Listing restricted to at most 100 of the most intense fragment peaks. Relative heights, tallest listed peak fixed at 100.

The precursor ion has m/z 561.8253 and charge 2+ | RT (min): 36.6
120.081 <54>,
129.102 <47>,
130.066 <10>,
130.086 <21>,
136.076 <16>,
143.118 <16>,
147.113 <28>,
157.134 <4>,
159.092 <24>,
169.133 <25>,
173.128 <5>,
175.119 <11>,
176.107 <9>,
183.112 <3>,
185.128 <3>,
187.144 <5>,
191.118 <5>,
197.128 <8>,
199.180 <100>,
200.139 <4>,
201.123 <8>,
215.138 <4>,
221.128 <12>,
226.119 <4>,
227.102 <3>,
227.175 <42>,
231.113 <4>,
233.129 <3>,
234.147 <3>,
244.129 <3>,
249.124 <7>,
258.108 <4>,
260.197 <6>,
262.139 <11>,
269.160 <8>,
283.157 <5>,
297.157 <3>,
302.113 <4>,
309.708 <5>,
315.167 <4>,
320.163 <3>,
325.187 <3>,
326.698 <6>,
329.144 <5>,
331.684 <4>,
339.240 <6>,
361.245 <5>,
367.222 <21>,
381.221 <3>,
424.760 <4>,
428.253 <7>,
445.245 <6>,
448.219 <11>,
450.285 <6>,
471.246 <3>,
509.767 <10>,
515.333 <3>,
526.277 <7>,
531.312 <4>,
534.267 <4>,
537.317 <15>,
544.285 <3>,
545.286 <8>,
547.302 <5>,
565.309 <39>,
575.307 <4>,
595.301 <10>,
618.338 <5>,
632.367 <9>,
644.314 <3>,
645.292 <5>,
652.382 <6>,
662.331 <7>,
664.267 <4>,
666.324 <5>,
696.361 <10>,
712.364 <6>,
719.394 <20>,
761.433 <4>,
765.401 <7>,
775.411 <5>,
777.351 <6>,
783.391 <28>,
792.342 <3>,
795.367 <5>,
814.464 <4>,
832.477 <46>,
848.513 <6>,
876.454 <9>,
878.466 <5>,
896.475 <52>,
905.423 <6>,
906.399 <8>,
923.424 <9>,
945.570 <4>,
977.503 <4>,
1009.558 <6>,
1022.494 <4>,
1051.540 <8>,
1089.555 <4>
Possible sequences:
  IILSTSM(+15.99)TLK	99%
Formula: C49H91N11O16S
Calculated monoisotopic mass: 1121.6366 Da
Bonds covered: 7 of 9
Residues whose order the peaks leave open: T5-M7
Ion assignments: 199.180 = a2, 896.475 = y8, 129.102 = y1-H2O, 832.477 = y8-CH4SO, 227.175 = b2, 783.391 = y7, 147.113 = y1, 130.086 = y1-NH3, 719.394 = y7-CH4SO, 696.361 = y6, 260.197 = y2, 1009.558 = y9, 361.245 = y3, 878.466 = y8-H2O, 531.312 = y5-CH4SO

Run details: Experimental condition: organism: Metallosphaera javensis and Candidatus Micrarchaeota ARM-1; material: whole cells; treatment: co-culture with symbiont ARM-1. The proteins were cleaved with trypsin. Precursors were fragmented using HCD; instrument: Orbitrap Exploris 480.